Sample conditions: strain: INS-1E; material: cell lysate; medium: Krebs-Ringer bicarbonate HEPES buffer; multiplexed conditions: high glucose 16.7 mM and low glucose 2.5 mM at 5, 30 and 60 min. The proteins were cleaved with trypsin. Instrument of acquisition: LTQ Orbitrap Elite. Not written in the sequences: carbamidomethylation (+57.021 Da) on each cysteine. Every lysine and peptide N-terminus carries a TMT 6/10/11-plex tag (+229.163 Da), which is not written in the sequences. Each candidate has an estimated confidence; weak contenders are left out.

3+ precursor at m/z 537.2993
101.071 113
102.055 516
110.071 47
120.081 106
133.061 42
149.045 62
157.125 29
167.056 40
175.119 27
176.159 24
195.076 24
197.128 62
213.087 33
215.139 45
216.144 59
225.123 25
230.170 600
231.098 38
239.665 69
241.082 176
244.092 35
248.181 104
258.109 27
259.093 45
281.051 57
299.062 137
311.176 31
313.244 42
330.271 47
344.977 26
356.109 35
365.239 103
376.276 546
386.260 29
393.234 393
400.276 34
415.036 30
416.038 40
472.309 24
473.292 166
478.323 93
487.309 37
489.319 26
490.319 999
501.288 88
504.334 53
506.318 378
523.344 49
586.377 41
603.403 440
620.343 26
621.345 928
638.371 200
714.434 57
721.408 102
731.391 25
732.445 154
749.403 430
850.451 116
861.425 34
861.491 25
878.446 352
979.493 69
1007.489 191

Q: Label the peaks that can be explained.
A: {"376.276": "y1", "490.319": "y2", "603.403": "y3", "732.445": "y4", "861.491": "y5", "393.234": "b1", "506.318": "b2", "621.345": "b3", "749.403": "b4", "878.446": "b5", "1007.489": "b6", "472.309": "y2-H2O", "473.292": "y2-NH3", "586.377": "y3-NH3", "714.434": "y4-H2O", "731.391": "b4-H2O", "861.425": "b5-NH3", "365.239": "a1", "478.323": "a2", "721.408": "a4", "850.451": "a5", "979.493": "a6", "231.098": "internal EE-CO", "241.082": "internal EE-H2O", "244.092": "internal DQ", "258.109": "internal QE", "259.093": "internal EE", "101.071": "imm. Q", "102.055": "imm. E", "230.170": "tag ion"}

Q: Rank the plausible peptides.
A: YIDQEELNK
Confidence: 0.99
Other contenders: none

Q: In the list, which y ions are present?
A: y1, y2, y3, y4 and y5.

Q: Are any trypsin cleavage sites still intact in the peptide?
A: None were missed.

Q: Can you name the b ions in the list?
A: b1, b2, b3, b4, b5 and b6.